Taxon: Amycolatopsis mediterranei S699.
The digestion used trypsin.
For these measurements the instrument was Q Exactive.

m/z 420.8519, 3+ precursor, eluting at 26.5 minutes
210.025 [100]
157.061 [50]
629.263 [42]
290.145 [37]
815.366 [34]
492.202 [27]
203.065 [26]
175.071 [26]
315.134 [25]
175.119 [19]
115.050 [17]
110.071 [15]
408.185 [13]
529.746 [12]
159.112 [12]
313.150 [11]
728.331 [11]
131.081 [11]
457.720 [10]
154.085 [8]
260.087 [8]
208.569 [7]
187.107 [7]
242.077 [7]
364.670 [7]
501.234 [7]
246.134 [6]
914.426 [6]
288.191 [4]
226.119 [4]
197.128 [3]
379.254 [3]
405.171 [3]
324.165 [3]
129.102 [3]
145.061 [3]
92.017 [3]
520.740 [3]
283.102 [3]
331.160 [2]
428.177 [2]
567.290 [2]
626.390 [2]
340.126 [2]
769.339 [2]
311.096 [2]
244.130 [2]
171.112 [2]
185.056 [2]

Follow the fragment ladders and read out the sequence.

The 3+ precursor at m/z 420.8519 corresponds to a neutral mass of 1259.534 Da.

Series: y; read from: C-terminus; start: water plus a proton (19.018):
y1 175.119: +156.101 = R
y2 290.145: +115.026 = D
y3 405.171: +115.026 = D
y4 492.202: +87.031 = S
y5 629.263: +137.061 = H
y6 728.331: +99.068 = V
y7 815.366: +87.035 = S
y8 914.426: +99.060 = V
From: last y ion; to: whole peptide (MH+); difference: 346.12 = possibly C(+57.02) + W

The b-ion series, read from the N-terminus, with a start of 1.007 (one proton):
b2 203.065: +202.058 = possibly A + M, or D + S
b3 260.087: +57.022 = G
b ion 769.339: +509.252 = an unresolved gap

Joining the ladders at b 260.087 and y 914.426: 87.04 = S

Reading, N- to C-terminus: [202.058 Da]GSVSVHSDDR (unresolved stretches are given as masses).

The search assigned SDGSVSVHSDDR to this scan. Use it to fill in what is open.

202.058 Da is SD, whose residues add up to 202.059.
Calculated mass 1259.538 Da; observed 1259.534 Da.

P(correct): 99%
Fragment assignments: y_1 at 175.119 | y_2 at 290.145 | y_3 at 405.171 | y_4 at 492.202 | y_5 at 629.263 | y_5^2 at 315.134 | y_6 at 728.331 | y_6^2 at 364.670 | y_7 at 815.366 | y_7^2 at 408.185 | y_8 at 914.426 | y_8^2 at 457.720 | y_9^2 at 501.234 | y_10^2 at 529.746 | b_2 at 203.065 | b_3 at 260.087 | b_8 at 769.339 | y_10-H2O^2 at 520.740 | b_2-H2O at 185.056 | b_3-H2O at 242.077 | b_5-H2O at 428.177 | a_2 at 175.071 | int. GS at 145.061 | int. SV-CO at 159.112 | int. SV at 187.107 | int. GSV-H2O at 226.119 | int. GSV at 244.130 | int. SVH at 324.165 | int. GSVS at 331.160 | int. HSD at 340.126 | imm(H) at 110.071